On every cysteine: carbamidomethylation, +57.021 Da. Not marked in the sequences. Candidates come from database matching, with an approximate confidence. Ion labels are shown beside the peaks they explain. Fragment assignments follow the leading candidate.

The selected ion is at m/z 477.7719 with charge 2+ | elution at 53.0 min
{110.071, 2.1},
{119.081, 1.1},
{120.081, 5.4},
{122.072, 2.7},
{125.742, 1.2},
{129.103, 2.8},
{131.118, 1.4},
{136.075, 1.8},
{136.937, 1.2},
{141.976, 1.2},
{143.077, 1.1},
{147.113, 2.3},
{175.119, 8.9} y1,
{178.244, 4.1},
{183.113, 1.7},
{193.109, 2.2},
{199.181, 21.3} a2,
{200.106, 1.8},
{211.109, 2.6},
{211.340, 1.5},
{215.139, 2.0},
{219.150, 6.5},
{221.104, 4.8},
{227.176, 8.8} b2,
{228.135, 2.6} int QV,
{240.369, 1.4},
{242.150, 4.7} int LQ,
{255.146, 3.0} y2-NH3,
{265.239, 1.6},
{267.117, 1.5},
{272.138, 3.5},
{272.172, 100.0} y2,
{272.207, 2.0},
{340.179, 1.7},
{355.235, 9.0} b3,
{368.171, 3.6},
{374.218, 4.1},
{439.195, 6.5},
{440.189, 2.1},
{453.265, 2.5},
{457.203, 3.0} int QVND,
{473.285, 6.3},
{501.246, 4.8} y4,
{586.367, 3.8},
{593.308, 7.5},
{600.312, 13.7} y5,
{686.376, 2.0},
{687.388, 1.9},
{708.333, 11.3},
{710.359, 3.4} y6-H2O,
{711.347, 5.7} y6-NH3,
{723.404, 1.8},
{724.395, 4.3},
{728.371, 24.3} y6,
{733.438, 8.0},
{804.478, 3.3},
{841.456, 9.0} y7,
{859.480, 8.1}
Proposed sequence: ILQVNDPR
Confidence in the match: 99%
PTMs: none; Calculated monoisotopic mass: 953.5294 Da; Matched intensity: 61%; Backbone bonds with an ion: 6 of 7; Species: Caenorhabditis elegans; Stretches of unproven order: N5-D6

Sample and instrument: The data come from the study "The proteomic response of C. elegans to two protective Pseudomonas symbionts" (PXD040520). Species of origin: Caenorhabditis elegans. Digestion protease: trypsin. Instrument: Orbitrap Fusion Lumos (fragmentation by HCD).